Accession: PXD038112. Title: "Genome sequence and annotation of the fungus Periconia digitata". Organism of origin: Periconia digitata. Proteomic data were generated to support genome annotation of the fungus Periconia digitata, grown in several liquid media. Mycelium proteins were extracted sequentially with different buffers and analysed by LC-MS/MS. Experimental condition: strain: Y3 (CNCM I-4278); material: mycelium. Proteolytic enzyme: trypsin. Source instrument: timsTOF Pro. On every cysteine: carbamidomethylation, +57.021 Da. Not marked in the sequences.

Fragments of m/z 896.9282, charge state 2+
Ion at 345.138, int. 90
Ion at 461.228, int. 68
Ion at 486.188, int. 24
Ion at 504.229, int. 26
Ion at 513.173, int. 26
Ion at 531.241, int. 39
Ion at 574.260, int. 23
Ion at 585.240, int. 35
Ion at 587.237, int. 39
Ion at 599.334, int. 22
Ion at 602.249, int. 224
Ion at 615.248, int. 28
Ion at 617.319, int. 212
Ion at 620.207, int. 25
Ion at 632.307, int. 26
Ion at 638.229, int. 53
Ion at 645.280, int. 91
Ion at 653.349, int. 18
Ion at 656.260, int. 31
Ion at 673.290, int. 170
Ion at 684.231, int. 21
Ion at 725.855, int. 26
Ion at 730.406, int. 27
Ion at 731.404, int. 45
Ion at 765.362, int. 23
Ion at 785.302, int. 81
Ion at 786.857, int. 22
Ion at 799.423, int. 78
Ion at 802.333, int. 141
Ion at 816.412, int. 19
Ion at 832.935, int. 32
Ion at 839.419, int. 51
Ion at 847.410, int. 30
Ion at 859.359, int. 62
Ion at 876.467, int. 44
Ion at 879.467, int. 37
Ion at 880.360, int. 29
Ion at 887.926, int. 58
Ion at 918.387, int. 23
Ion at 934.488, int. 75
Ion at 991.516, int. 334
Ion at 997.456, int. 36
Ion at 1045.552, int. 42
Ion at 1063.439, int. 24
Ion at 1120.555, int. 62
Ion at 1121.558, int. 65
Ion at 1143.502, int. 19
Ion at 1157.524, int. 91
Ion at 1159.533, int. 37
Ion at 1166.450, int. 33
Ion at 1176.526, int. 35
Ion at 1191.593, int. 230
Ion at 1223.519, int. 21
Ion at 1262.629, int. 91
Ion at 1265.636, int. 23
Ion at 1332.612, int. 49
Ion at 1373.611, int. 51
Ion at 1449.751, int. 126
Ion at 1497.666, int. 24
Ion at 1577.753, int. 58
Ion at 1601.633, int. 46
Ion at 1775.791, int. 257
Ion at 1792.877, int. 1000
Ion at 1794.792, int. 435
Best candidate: TNEWAAEGGFIGVGEAGK
Match confidence: 99%
Theoretical neutral mass: 1791.8428 Da; Precursor error: -0.5 ppm; Bond coverage: 10 of 17; Organism: Periconia digitata; Measured neutral mass: 1791.842 Da; Order not shown by the fragments: T1-N2, G9-F10, G12-V13, G14-K18
Peak labels: 461.228 -> y5 | 617.319 -> y7 +GV | 730.406 -> y8 +I | 934.488 -> y10 +GF | 991.516 -> y11 +G | 1120.555 -> y12 +E | 1191.593 -> y13 +A | 1262.629 -> y14 +A | 1577.753 -> y16 +EW | 345.138 -> b3 +TNE | 602.249 -> b5 +WA | 673.290 -> b6 +A | 802.333 -> b7 +E | 859.359 -> b8 +G | 1063.439 -> b10 +GF | 1176.526 -> b11 +I | 1332.612 -> b13 +GV | 656.260 -> b6-NH3 | 785.302 -> b7-NH3 | 574.260 -> a5 | 887.926 -> p-H2O++ | 1121.558 -> y12 isotope